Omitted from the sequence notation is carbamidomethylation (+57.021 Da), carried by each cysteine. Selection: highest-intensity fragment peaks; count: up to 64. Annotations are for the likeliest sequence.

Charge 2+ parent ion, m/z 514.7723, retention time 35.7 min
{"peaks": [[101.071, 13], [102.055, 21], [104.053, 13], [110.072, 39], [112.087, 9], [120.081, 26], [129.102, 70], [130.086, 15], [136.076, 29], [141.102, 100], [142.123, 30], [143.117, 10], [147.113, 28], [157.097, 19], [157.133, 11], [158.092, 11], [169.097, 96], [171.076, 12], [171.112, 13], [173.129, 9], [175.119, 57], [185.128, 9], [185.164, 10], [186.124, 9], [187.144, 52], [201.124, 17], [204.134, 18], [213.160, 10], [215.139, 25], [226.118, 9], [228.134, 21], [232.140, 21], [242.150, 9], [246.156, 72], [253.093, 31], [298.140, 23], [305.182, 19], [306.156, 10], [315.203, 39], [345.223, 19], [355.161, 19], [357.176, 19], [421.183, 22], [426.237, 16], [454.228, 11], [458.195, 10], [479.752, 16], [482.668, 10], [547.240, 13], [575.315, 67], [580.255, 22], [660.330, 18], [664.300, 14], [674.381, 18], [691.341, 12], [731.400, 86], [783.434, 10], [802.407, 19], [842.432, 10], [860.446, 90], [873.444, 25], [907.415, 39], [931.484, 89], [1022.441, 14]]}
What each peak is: y1 175.119; y2 246.156; y5 575.315; y6 674.381; y7 731.400; y8 860.446; y9 931.484; b2 169.097; b3 298.140; b4 355.161; b5 454.228; y1-NH3 158.092; y8-H2O 842.432; a2 141.102; a5 426.237; internal GV-CO 129.102; internal GV 157.097; internal SL-CO 173.129; internal SL 201.124; internal AEGV 357.176; immonium E 102.055; immonium R-NH3 112.087
Rank 1: PAEGVSLEAR, probability 0.99
Mods: none | Monoisotopic mass: 1027.5298 Da | Mass error: +0.2 ppm | Share of listed intensity explained: 54% | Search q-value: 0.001 | Stretches of unproven order: S6-E8

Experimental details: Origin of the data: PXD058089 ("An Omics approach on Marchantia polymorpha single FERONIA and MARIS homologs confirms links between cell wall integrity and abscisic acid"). The material is from Marchantia polymorpha. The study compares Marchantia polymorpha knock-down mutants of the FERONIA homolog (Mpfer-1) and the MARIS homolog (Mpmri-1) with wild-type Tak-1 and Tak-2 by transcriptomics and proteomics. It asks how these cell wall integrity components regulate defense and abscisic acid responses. Experimental condition: run type: fraction series; material: thallus with rhizoids; pooled conditions: Tak-1, Tak-2, Mpfer-1, Mpmri-1; extract: strong cation exchange fractionation; fraction: SCX fraction 5. The proteins underwent trypsin digestion. Instrument: Q Exactive Plus, HCD.